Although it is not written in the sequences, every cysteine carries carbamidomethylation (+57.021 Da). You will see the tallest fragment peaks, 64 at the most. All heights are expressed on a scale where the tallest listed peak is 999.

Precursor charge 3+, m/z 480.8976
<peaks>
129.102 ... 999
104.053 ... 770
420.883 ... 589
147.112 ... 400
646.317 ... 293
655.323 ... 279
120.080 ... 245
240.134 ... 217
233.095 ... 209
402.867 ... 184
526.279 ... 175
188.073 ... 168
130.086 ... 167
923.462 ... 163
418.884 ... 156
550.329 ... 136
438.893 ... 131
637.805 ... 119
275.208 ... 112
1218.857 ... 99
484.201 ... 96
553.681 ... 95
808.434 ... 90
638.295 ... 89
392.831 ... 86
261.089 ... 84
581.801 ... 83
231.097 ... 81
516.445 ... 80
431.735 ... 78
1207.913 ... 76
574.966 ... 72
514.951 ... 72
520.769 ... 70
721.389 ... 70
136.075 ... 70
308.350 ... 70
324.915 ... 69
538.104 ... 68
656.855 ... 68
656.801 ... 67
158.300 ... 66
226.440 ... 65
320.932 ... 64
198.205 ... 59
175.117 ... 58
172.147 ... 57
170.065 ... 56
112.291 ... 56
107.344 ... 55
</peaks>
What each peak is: 147.112 [y1] | 275.208 [y2] | 550.329 [y4] | 721.389 [y6] | 808.434 [y7] | 923.462 [y8] | 526.279 [y9^2] | 655.323 [y11^2] | 261.089 [b2] | 129.102 [y1-18] | 130.086 [y1-17] | 581.801 [y10-18^2] | 646.317 [y11-18^2] | 233.095 [a2] | 104.053 [imm M] | 120.080 [imm F]
ID: MEEKN[Deamidated]SGNFQKK (very high, 98%)
Elemental formula: C60H97N17O22S
Monoisotopic mass: 1439.6715 Da
Matched intensity: 55%
Bond coverage: 9 of 11
Species: Homo sapiens
Residues the ladder does not order: G7-N8, F9-Q10

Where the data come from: The sample material stems from Homo sapiens. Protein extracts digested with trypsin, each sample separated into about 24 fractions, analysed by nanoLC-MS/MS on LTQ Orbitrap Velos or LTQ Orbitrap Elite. The proteins were cleaved with trypsin. Fragmentation = HCD.